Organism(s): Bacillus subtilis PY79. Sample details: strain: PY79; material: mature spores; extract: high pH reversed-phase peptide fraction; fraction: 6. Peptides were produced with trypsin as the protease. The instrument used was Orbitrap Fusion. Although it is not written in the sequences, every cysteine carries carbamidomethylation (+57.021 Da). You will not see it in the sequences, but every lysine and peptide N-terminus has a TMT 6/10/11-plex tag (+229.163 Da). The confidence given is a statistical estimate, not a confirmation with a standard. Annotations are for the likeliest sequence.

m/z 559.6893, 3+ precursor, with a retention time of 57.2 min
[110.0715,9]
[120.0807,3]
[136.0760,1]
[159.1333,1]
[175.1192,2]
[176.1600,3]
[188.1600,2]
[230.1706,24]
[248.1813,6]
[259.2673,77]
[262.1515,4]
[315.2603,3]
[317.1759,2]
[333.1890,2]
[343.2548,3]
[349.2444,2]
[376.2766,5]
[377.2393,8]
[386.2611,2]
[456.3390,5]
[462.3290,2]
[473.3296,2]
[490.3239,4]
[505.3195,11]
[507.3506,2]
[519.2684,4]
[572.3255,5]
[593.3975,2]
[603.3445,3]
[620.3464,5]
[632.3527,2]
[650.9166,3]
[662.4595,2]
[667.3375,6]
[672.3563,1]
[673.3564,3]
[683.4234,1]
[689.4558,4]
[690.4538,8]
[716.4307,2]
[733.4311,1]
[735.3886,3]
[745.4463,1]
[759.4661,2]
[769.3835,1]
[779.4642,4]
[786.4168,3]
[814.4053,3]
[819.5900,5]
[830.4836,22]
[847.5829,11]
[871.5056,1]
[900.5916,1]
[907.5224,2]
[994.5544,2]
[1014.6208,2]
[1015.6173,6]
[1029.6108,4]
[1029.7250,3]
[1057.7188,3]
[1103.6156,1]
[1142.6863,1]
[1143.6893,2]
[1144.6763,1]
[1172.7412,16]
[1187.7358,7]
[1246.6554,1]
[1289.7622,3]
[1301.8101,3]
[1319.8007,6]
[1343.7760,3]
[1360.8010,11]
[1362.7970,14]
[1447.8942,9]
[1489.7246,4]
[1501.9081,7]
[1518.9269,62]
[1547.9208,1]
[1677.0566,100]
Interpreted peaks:
mz,ion
376.2766,y(1) +K
505.3195,y(2) +E
620.3464,y(3) +D
733.4311,y(4) +I
830.4836,y(5) +P
1187.7358,y(6) +K
650.9166,y(7) 2+ +I
377.2393,b(1) +F
490.3239,b(2) +I
847.5829,b(3) +K
1057.7188,b(5) +PI
1172.7412,b(6) +D
349.2444,a(1)
462.3290,a(2)
819.5900,a(3)
1029.7250,a(5)
1677.0566,parent
120.0807,immonium F
230.1706,whole tag
Putative peptide: FIKPIDEK [99%]
Precursor mass error: -1.2 ppm | Explained intensity: 42% | Backbone bonds with an ion: 7 of 7 | Observed mass: 1676.046 Da | Order taken from the database: none